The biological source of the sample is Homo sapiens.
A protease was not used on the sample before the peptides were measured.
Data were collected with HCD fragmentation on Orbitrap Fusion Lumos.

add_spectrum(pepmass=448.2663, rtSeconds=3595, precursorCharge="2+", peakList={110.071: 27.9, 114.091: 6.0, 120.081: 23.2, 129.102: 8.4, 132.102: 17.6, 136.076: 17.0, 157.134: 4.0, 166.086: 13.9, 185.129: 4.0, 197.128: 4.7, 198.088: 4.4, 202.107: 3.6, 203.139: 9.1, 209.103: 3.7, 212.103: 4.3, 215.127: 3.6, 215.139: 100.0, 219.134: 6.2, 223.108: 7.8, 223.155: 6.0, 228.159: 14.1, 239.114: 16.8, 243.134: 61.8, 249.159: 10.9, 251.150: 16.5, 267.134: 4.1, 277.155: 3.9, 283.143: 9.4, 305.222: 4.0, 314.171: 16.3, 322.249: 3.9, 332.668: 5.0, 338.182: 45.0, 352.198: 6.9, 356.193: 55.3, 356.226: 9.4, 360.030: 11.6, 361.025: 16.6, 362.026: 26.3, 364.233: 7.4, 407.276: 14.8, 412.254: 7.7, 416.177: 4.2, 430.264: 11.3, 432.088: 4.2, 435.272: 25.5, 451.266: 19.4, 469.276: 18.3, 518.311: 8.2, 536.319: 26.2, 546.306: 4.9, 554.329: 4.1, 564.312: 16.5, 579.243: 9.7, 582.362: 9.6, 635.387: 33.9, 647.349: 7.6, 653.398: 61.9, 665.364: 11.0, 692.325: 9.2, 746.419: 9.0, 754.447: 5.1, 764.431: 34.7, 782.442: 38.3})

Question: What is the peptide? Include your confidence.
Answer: LEAILHSL
Match probability: 95%

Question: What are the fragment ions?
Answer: 215.139 [a2]; 653.398 [y6]; 243.134 [b2]; 356.193 [y3]; 338.182 [y3-H2O]; 782.442 [y7]; 764.431 [b7]; 635.387 [y6-H2O]; 110.071 [H immonium]; 435.272 [AILH internal]; 451.266 [y4-H2O]; 469.276 [y4]; 132.102 [y1]; 251.150 [LH internal]; 314.171 [b3]; 582.362 [y5]; 746.419 [b7-H2O]; 364.233 [ILH internal]; 219.134 [y2]; 114.091 [y1-H2O]; 223.155 [LH-CO internal]; 185.129 [AI internal]; 157.134 [AI-CO internal]

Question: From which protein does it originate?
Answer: Laminin subunit gamma-3 (LAMC3, Q9Y6N6), residues 1560 to 1567.

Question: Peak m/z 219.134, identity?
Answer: At m/z 219.134 the ion is y2, which denotes the last 2 residues (SL), charge 1+.